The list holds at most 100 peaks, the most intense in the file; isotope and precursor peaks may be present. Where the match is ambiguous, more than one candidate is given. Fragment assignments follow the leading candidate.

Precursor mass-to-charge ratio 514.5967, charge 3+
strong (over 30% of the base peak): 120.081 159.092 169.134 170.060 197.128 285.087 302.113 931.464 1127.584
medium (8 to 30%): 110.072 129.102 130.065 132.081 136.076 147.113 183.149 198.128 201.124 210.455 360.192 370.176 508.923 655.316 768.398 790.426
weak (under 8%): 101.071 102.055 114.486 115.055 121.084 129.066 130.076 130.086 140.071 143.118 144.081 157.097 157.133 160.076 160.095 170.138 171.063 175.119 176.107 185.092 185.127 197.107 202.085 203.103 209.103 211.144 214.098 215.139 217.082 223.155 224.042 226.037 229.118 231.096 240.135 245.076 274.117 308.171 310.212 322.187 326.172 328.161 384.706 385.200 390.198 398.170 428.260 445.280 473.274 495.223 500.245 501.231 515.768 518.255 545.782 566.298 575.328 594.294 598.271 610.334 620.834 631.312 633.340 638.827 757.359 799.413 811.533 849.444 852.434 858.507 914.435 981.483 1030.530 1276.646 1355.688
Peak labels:
| m/z | ion |
|---|---|
| 101.071 | immonium Q |
| 102.055 | immonium E |
| 110.072 | immonium H |
| 129.102 | y1-H2O |
| 130.086 | y1-NH3 |
| 136.076 | immonium Y |
| 147.113 | y1 |
| 159.092 | immonium W |
| 160.095 | immonium W iso1 |
| 169.134 | int. PV-CO |
| 170.138 | int. PV-CO iso1 |
| 183.149 | int. IP-CO |
| 197.128 | int. PV |
| 201.124 | int. DI-CO |
| 211.144 | int. IP |
| 229.118 | int. DI |
| 274.117 | a2 |
| 302.113 | b2 |
| 310.212 | int. IPV |
| 326.172 | int. DIP |
| 328.161 | y5(2+) |
| 360.192 | int. PVY |
| 384.706 | y6(2+) |
| 390.198 | y3 |
| 473.274 | int. IPVY |
| 500.245 | y4-H2O |
| 501.231 | y4-NH3 |
| 508.923 | precursor-NH3(3+) |
| 518.255 | y4 |
| 610.334 | int. PVYLH |
| 620.834 | y10(2+) |
| 655.316 | y5 |
| 768.398 | y6 |
| 914.435 | y7-NH3 |
| 931.464 | y7 |
| 1030.530 | y8 |
| 1127.584 | y9 |
| 1355.688 | y11 |
Leading candidate: WDIPVYLHQNEK (confident, 99%)
Modifications: none
Chemical formula: C72H104N18O20
Precursor mass error: +0.5 ppm
Backbone bonds with an ion: 10 of 11
Protein's organism: Bacillus subtilis
Neutral mass: 1540.768 Da

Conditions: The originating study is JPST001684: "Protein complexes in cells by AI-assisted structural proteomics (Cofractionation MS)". Sample species: Bacillus subtilis subsp. subtilis str. 168. Experimental condition: strain: 168. The peptides result from digestion with trypsin. Spectrometer: Q Exactive.